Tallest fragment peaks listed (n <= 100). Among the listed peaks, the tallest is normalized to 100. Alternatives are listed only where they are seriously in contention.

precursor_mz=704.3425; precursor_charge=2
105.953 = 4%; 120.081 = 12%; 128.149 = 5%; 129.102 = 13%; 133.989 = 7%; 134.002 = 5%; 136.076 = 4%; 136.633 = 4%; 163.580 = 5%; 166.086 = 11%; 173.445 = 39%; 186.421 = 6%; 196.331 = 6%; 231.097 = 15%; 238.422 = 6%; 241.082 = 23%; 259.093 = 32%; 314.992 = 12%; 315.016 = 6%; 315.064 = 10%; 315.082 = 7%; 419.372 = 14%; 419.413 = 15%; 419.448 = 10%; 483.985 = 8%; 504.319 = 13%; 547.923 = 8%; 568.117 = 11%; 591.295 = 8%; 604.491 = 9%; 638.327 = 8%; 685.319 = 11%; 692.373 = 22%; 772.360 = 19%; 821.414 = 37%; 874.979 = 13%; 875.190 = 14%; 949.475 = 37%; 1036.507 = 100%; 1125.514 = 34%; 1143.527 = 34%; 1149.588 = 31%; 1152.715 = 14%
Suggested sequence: EEISQEVRGDVF
ID confidence: 99%
Next best: none
Mods: none
Calculated mass: 1406.6678 Da
Mass error: +1.9 ppm
Source protein: Lactadherin (MFGE8, Q08431)
Protein positions: 39-50
Fragment ions: imm. F = 120.081, y1 = 166.086, a2 = 231.097, b2-H2O = 241.082, b2 = 259.093, y6 = 692.373, y7 = 821.414, y8 = 949.475, y9 = 1036.507, b10-H2O = 1125.514, b10 = 1143.527, y10 = 1149.588

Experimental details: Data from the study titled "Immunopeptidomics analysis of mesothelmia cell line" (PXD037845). The sample comes from Homo sapiens. Digestion: none; peptides measured without protease treatment. Mass spectrometer used: Orbitrap Fusion.